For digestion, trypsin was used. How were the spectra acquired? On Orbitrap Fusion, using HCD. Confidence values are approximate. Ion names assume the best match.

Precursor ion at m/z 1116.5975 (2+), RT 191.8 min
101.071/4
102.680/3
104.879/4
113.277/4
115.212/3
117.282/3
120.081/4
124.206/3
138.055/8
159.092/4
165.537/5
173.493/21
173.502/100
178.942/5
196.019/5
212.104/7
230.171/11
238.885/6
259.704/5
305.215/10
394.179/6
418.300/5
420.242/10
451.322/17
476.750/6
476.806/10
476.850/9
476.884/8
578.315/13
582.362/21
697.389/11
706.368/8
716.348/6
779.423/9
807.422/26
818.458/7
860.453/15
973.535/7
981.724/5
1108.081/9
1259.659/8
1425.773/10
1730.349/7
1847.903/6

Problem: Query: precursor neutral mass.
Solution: In daltons, 2231.180, from (m/z − 1.00728) × 2.

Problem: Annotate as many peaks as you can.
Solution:
ion	m/z
b6	807.422
y2	582.362
y1	451.322
y4	860.453
b3	578.315
y3	697.389
b1	420.242
y9	1425.773
intact tag	305.215
precursor-NH3^2	1108.081
a6	779.423
b5	706.368
b10	1259.659
y5	973.535
immonium Q	101.071

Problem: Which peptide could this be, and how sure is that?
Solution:
#1 [TMTpro]-DGTAGTPNLQLYDMK[TMTpro], 99%

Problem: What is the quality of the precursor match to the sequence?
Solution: Taking 1116.5949 as the calculated m/z, the error equals +2.3 ppm.

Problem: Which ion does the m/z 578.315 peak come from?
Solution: m/z 578.315: b3, the first 3 residues (DGT), charge 1+.

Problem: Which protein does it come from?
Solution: Eukaryotic translation initiation factor 2A (Eif2a, Q8BJW6), residues 101 to 115.

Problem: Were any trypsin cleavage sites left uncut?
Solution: Count: 0.